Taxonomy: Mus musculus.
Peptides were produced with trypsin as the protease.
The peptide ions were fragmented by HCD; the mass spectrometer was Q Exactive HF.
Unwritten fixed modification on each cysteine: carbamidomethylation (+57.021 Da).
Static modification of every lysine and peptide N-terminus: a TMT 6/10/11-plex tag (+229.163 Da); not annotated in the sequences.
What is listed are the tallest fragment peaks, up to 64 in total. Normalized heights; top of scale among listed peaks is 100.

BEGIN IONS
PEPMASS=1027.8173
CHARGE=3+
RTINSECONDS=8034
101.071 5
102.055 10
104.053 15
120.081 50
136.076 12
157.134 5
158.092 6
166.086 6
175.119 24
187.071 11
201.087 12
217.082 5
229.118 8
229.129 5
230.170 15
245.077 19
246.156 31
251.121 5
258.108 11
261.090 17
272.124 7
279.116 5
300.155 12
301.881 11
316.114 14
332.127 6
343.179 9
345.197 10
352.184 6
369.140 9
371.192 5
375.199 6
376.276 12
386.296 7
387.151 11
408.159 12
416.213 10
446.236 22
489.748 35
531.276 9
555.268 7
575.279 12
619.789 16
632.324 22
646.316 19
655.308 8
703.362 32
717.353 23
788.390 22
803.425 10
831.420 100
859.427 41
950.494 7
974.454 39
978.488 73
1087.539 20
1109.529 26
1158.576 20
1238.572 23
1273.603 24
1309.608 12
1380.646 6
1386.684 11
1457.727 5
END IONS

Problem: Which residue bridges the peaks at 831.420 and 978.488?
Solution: Spacing 147.068 -> phenylalanine (F), residue mass 147.068.

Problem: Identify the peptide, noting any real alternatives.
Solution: {"DWTAQFMEAADEALDALDAAAAEAEAR": 0.99}

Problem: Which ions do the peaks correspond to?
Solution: 831.420 = b5+, 978.488 = b6+, 120.081 = imm. F, 859.427 = y9+, 974.454 = y10+, 703.362 = b4+, 246.156 = y2+, 1109.529 = b7+, 175.119 = y1+, 1273.603 = y13+, 717.353 = y7+, 1238.572 = b8+, 788.390 = y8+, 446.236 = y4+, 632.324 = b3+, 1087.539 = y11+, 1158.576 = y12+, 245.077 = internal DE, 646.316 = y6+, 261.090 = internal ME, 230.170 = intact tag, 104.053 = imm. M, 316.114 = internal ADE, 201.087 = internal EA, 300.155 = internal ALD, 1309.608 = b9+, 575.279 = y5+, 408.159 = internal FME, 1386.684 = y14+, 187.071 = internal AD, 387.151 = internal EAAD, 258.108 = internal AAD, 803.425 = a5+, 345.197 = b1+, 102.055 = imm. E, 531.276 = b2+, 229.118 = internal LD, 950.494 = a6+, 272.124 = internal EAA, 332.127 = internal MEA, 1380.646 = b10+, 375.199 = y3+, 158.092 = y1-NH3+, 279.116 = internal FM, 1457.727 = y15+, 251.121 = internal FM-CO, 101.071 = imm. Q, 371.192 = internal ALDA, 229.129 = y2-NH3+, 217.082 = internal DE-CO

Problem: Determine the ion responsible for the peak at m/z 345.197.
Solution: The peak at m/z 345.197 comes from b1+, that is, the first residue (D), charge 1+.